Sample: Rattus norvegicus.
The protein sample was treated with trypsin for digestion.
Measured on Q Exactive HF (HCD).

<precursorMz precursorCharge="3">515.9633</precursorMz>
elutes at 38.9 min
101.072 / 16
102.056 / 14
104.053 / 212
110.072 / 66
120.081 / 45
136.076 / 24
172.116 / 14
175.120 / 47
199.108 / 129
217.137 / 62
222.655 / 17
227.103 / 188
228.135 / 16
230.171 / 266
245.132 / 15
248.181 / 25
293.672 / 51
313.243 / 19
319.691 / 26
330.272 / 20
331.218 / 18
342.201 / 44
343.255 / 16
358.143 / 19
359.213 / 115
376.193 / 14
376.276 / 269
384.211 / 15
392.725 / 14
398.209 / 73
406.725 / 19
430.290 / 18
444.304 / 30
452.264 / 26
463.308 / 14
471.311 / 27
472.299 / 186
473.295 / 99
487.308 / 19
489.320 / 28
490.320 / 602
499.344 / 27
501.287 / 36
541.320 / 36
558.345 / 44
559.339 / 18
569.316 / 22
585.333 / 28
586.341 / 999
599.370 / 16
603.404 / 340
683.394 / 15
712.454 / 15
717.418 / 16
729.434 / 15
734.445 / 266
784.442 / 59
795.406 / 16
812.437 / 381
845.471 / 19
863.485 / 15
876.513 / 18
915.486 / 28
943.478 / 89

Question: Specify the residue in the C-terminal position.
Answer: The residue is lysine (K).

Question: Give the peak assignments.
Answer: 102.056 [E immonium], 104.053 [M immonium], 199.108 [internal PE-CO], 217.137 [internal ML-CO], 227.103 [internal PE], 228.135 [internal IN], 230.171 [tag ion], 245.132 [internal ML], 331.218 [a_1+], 358.143 [internal PEM], 359.213 [b_1+], 376.276 [y_1+], 444.304 [a_2+], 472.299 [b_2+], 473.295 [y_2-NH3+], 490.320 [y_2+], 558.345 [a_3+], 569.316 [b_3-NH3+], 585.333 [y_8-H2O++], 586.341 [b_3+], 603.404 [y_3+], 683.394 [b_4+], 717.418 [y_4-NH3+], 734.445 [y_4+], 784.442 [a_5+], 795.406 [b_5-NH3+], 812.437 [b_5+], 845.471 [y_5-H2O+], 863.485 [y_5+], 915.486 [a_6+], 943.478 [b_6+]

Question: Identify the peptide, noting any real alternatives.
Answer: (+229.16)-EINPEMLNK(+229.16)
Assignment confidence: near certain, 99%

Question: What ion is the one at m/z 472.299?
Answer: The annotation at m/z 472.299 is b_2+, which stands for the first 2 residues (EI), charge 1+.

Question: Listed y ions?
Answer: y1, y2, y3, y4 and y5.

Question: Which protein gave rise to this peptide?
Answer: Ubiquitin carboxyl-terminal hydrolase isozyme L1 (Uchl1, Q00981), residues 7 to 15.